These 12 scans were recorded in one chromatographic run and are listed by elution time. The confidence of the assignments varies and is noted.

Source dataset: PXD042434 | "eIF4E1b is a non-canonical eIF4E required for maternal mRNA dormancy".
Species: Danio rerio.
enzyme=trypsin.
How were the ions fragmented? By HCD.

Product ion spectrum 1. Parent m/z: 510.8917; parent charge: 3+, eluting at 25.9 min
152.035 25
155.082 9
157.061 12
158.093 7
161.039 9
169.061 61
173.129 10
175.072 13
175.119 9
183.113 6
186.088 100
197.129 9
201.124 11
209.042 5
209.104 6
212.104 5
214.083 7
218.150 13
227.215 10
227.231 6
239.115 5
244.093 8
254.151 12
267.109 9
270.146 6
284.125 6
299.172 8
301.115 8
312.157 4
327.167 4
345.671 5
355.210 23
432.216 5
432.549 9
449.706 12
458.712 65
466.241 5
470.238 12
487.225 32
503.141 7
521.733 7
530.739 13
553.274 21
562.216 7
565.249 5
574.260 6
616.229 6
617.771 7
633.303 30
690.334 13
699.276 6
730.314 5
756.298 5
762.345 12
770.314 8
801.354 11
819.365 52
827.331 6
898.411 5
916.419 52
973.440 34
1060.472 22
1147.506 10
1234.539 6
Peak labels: y1 175.12, y3 466.24, y4 553.27, y5 690.33, y5^2+ 345.67, y10^3+ 432.22, b4 503.14, b5 616.23, y1-17 158.09, y7-17 898.41, a2 209.04
Best match: SC[+45.9877]HELPQHSYQR, probability 85%; alternatively none of these, probability 15%

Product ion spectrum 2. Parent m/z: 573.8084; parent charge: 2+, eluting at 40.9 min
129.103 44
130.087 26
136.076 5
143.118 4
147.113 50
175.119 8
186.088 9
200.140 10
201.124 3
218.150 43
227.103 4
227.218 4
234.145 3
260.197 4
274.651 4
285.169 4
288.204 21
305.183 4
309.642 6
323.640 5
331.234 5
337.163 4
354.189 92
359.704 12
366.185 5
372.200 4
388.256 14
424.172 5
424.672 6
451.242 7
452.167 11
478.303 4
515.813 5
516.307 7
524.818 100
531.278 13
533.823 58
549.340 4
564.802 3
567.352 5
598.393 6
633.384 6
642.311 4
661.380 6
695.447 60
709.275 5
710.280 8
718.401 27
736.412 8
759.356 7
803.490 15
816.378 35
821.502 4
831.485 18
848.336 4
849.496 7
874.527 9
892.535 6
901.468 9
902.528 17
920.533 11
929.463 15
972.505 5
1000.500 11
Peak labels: y1 147.11, y2 218.15, y3 331.23, y4 388.26, y6 598.39, y7 695.45, b3 285.17, b4 452.17, b6^2+ 323.64, b7 759.36, b8 816.38, b9 929.46, b10 1000.50, y1-18 129.10, y1-17 130.09, y2-18 200.14, y2-17 201.12, y10-98 892.54, b4-98 354.19, b5-98 451.24, b6-98^2+ 274.65, b7-98 661.38, b8-98 718.40, b8-98^2+ 359.70, b9-98 831.49, b10-98 902.53, a4 424.17, a9 901.47, a10 972.51, precursor-98^2+ 524.82, precursor-18^2+ 564.80, int(PPLGL) 478.30, int(PPLGLA) 549.34
Best match: RGAS(ph)PPLGLAK, probability 99%

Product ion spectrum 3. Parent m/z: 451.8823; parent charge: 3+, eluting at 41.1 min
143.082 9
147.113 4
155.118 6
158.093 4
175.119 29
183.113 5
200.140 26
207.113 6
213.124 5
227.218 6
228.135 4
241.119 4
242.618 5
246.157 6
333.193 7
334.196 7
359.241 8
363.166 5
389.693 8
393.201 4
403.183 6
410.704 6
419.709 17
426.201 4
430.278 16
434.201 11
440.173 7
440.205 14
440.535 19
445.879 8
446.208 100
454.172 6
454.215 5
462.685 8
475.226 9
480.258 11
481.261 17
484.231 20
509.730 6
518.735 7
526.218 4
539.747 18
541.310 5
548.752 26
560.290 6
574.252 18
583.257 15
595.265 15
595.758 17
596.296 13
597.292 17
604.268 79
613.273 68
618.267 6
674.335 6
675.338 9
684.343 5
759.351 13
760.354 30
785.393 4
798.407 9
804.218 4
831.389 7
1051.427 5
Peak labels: y1 175.12, y2 246.16, y3 359.24, y4 430.28, y6^2+ 363.17, y7^2+ 419.71, y8^2+ 484.23, y9^2+ 548.75, y10^2+ 613.27, b7^2+ 462.69, y1-17 158.09, y7-18^2+ 410.70, y8-18^2+ 475.23, y9-18^2+ 539.75, y10-18^2+ 604.27, b2-17 241.12, b7-17^2+ 454.17, precursor-18^3+ 445.88, precursor-17^3+ 446.21
Best match: KEEELQEALAR, carrying a calcium ion in place of two protons (+37.947 Da) at an undetermined site, probability 90%

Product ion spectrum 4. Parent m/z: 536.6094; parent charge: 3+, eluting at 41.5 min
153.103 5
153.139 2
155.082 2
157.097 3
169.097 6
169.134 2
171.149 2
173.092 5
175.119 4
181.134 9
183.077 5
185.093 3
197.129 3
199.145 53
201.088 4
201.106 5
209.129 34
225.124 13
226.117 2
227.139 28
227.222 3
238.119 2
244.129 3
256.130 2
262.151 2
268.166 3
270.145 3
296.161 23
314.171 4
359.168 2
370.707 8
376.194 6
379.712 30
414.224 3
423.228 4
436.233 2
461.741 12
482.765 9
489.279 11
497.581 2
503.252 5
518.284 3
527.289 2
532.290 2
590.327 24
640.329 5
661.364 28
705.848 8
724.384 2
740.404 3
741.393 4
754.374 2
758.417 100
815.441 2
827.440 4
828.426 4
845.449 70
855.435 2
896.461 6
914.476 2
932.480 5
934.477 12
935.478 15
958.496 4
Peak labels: no assignments
Best match: unassigned

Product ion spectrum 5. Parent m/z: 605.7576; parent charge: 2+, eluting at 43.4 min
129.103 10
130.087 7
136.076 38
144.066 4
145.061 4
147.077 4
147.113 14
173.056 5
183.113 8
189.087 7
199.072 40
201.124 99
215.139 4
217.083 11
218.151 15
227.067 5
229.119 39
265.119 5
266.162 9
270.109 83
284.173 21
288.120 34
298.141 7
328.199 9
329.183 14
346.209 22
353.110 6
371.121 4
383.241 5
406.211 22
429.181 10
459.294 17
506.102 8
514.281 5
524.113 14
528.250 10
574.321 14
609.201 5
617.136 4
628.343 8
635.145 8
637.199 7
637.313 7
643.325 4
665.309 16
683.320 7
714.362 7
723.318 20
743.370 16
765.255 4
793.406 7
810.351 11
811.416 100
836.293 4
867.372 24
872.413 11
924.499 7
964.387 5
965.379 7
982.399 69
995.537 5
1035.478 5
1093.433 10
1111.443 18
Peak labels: y1 147.11, y2 218.15, y3 346.21, y4 459.29, y5 574.32, y6 723.32, y7 810.35, y8 867.37, y9 982.40, y10 1111.44, b2 229.12, b6 637.20, y1-18 129.10, y1-17 130.09, y3-18 328.20, y3-17 329.18, y9-18 964.39, y9-17 965.38, y10-18 1093.43, a2 201.12, a6 609.20
Best match: VEN[+0.9840]GSC[+45.9877]DIQAK, probability 90%

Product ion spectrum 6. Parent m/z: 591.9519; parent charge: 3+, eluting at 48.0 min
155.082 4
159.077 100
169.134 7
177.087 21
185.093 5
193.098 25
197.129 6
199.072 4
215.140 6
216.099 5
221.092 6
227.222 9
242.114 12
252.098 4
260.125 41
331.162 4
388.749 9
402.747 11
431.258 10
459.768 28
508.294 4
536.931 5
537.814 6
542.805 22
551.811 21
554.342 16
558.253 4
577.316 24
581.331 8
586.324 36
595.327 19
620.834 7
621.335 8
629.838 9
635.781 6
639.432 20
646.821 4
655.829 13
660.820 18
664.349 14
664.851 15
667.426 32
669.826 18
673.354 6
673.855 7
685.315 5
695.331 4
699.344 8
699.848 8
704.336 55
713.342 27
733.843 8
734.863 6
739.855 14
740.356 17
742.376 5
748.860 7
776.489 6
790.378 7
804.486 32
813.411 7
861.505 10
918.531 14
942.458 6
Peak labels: y2 177.09, b5 554.34, b6 667.43, b7 804.49, b7^2+ 402.75, b8 861.51, b8^2+ 431.26, b9 918.53, b9^2+ 459.77, b10^2+ 508.29, b11^2+ 551.81, b12^2+ 595.33, b13^2+ 669.83, b14^2+ 713.34, b15^2+ 748.86, y2-18 159.08, y3-18 260.13, y4-18 331.16, b11-18^2+ 542.81, b12-18^2+ 586.32, b13-18^2+ 660.82, b14-18^2+ 704.34, b15-18^2+ 739.86, b16-18^2+ 790.38, a6 639.43, a7 776.49, int(GP) 155.08, int(PS) 185.09, int(GPS) 242.11, b15-18^2+ iso1 740.36
Best match: RVLGQLHGGPSSC[+45.9877]SATGT, probability 90%

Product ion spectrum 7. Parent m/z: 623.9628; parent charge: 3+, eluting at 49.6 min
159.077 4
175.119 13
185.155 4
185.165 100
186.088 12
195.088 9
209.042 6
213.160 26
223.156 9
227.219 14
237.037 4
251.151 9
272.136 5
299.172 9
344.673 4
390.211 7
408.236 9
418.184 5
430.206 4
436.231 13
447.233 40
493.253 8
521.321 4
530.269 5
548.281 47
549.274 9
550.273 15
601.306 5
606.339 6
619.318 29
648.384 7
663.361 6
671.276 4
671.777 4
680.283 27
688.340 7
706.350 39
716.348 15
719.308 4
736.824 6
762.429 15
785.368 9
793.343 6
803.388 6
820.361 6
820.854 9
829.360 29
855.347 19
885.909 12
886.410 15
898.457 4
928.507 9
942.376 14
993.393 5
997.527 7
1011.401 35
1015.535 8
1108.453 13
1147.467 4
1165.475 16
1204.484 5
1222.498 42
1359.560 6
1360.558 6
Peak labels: y1 175.12, y3 390.21, y4 447.23, y5 548.28, y6 619.32, y7 706.35, y8 855.35, y9 942.38, y10 1011.40, y11 1108.45, y12 1165.48, y13 1222.50, y14 1359.56, y14^2+ 680.28, y15^2+ 736.82, y17^2+ 829.36, y18^2+ 885.91, b2 213.16, b6 648.38, b8 762.43, b10 928.51, b11 1015.54, y2-17 272.14, y4-17 430.21, y5-18 530.27, y6-18 601.31, y7-18 688.34, y7-18^2+ 344.67, y10-18 993.39, y12-18 1147.47, y13-18 1204.48, y14-18^2+ 671.28, y17-18^2+ 820.36, y17-17^2+ 820.85, b11-18 997.53, a2 185.17, int(SA) 159.08, int(GQ) 186.09, int(HG) 195.09, int(SC[+45.9877]-28) 209.04, int(LH-28) 223.16, int(SC[+45.9877]) 237.04, int(LH) 251.15, int(LGQ) 299.17, int(GQLH) 436.23, y14-18^2+ iso1 671.78, y18^2+ iso1 886.41, y14 iso1 1360.56
Best match: VLGQLHGGPS[-18.0106]SC[+45.9877]SATGTNR, probability 40%; alternatively none of these, probability 60%

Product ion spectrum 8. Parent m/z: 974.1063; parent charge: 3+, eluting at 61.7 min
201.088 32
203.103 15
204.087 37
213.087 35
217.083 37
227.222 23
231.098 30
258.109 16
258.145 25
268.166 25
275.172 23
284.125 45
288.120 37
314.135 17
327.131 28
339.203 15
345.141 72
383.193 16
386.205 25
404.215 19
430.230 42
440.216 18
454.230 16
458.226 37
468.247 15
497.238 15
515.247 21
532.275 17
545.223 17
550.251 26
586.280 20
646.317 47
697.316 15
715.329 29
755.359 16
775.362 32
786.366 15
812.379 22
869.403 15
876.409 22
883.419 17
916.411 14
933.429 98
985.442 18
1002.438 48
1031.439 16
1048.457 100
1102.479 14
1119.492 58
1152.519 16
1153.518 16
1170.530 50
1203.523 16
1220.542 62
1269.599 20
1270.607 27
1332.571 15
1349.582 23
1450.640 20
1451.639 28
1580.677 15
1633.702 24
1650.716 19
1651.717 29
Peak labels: y2 275.17, y3 404.22, y4 532.28, y5 646.32, y6 775.36, y7 876.41, y8 933.43, y9 1048.46, y10 1119.49, y11 1220.54, y12 1349.58, y13 1450.64, y15 1650.72, b2 217.08, b3 288.12, b4 345.14, b5 458.23, b6 515.25, b7 586.28, b8 715.33, b11 1002.44, b13 1170.53, b14 1269.60, y2-17 258.15, y3-18 386.21, y8-17 916.41, y9-17 1031.44, y11-17 1203.52, b4-18 327.13, b5-18 440.22, b6-18 497.24, b8-18 697.32, b10-18 869.40, b13-18 1152.52, a5 430.23, int(EA) 201.09, int(ET-28) 203.10, int(DP) 213.09, int(ET) 231.10, int(QE) 258.11, int(PAV) 268.17, int(ADP) 284.13, int(PAVA) 339.20, int(DPAV) 383.19, int(PAVAE) 468.25, b13-18 iso1 1153.52, b14 iso1 1270.61, y13 iso1 1451.64, y15 iso1 1651.72
Best match: SEAGIGAETADPAVAETETADGTENQEQK via the M+1 peak, probability 99%

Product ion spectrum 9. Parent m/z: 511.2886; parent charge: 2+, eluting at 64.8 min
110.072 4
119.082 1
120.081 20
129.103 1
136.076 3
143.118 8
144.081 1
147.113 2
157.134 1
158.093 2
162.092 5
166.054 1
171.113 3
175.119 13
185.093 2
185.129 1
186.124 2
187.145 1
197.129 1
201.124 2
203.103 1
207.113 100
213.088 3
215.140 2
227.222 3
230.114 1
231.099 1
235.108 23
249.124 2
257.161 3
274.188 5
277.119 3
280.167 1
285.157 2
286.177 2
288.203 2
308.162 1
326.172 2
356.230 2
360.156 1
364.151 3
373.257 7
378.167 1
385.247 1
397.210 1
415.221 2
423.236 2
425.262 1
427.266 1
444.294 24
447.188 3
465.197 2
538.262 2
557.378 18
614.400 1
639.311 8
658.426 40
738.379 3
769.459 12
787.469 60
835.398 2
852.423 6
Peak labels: y1 175.12, y2 274.19, y3 373.26, y4 444.29, y5 557.38, y6 658.43, y7 787.47, b2 235.11, b3 364.15, b4 465.20, y1-17 158.09, y2-17 257.16, y3-17 356.23, y4-17 427.27, y7-18 769.46, b4-18 447.19, a2 207.11, int(AV-28) 143.12, int(LA-28) 157.13, int(AV) 171.11, int(LA) 185.13, int(TL-28) 187.15, int(TL-18) 197.13, int(ET-28) 203.10, int(ET-18) 213.09, int(TL) 215.14, int(ET) 231.10, int(FE-28) 249.12, int(FE) 277.12, int(TLA) 286.18, int(FET-18) 360.16, int(FET) 378.17, int(TLAV) 385.25, int(ETLA) 415.22, imm. F 120.08
Best match: SFETLAVVR, probability 99%

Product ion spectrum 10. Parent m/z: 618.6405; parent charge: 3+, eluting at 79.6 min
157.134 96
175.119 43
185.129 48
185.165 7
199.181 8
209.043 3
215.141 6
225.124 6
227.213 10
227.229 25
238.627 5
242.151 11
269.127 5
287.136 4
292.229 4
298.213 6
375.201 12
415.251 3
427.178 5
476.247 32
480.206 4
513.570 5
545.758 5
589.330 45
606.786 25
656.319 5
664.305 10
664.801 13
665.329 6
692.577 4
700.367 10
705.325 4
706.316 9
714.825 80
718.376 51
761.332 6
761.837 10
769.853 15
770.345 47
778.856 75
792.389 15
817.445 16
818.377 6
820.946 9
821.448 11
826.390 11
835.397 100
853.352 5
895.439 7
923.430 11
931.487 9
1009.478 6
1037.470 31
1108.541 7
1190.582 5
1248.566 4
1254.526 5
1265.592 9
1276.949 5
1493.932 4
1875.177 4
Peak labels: y1 175.12, y3 375.20, y4 476.25, y4^2+ 238.63, y5 589.33, y6 718.38, y7 817.45, y8 931.49, y10 1190.58, y11^2+ 664.31, y12^2+ 714.83, y13^2+ 778.86, y14^2+ 835.40, b2 185.13, b3 298.21, b7 792.39, b8 923.43, b9 1037.47, b11 1265.59, y2-17 287.14, y6-18 700.37, y12-17^2+ 706.32, y13-18^2+ 769.85, y13-17^2+ 770.35, y14-18^2+ 826.39, b11-17 1248.57, a2 157.13, a8 895.44, a9 1009.48, int(LT) 215.14, int(LQ) 242.15, int(LQTD(na)) 480.21, y11^2+ iso1 664.80
Best match: ALLQTDQMNVELTAER + a sodium ion in place of a proton (+21.982 Da) (site open), probability 90%

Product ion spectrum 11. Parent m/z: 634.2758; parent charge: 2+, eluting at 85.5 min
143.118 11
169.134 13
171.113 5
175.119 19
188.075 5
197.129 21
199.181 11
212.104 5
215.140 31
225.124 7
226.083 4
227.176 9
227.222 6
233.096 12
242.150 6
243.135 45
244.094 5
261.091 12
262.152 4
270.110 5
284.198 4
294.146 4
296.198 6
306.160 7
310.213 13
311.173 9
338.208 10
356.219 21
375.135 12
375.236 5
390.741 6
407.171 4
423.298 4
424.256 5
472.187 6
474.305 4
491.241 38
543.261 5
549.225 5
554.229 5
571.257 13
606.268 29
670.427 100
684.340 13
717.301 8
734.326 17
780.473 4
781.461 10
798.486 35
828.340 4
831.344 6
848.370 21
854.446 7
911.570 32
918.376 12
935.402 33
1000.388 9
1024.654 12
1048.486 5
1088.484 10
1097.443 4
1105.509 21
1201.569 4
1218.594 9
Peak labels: y1 175.12, y6 828.34, y7^2+ 472.19, y8 1000.39, y9 1097.44, y9^2+ 549.23, b2 171.11, a2 143.12
Best match: AVPGDFLC[+45.9877]EDR, probability 70%; alternatively none of these, probability 30%

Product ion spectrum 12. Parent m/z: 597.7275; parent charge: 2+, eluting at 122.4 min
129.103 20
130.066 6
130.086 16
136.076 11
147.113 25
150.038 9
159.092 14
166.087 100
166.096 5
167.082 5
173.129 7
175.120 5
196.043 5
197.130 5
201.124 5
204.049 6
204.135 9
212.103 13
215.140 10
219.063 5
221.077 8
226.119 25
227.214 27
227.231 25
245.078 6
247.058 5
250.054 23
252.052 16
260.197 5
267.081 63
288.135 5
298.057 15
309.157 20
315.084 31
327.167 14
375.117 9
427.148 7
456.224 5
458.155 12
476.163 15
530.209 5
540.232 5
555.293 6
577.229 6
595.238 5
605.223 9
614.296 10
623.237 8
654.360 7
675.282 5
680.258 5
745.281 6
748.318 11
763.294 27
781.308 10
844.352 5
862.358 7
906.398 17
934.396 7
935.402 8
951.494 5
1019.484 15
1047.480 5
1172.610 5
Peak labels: y1 166.09, y2 315.08, b2 247.06, b3 375.12, b4 476.16, b5 623.24, b6 680.26, b7 781.31, b4-18 458.16, b5-18 605.22, b7-18 763.29, b8-18 862.36, a2 219.06, a5 595.24, int(PQT-18) 309.16, int(PQT) 327.17
Best match: C[+45.9877]PQTFGTVC[+45.9877]F, probability 90%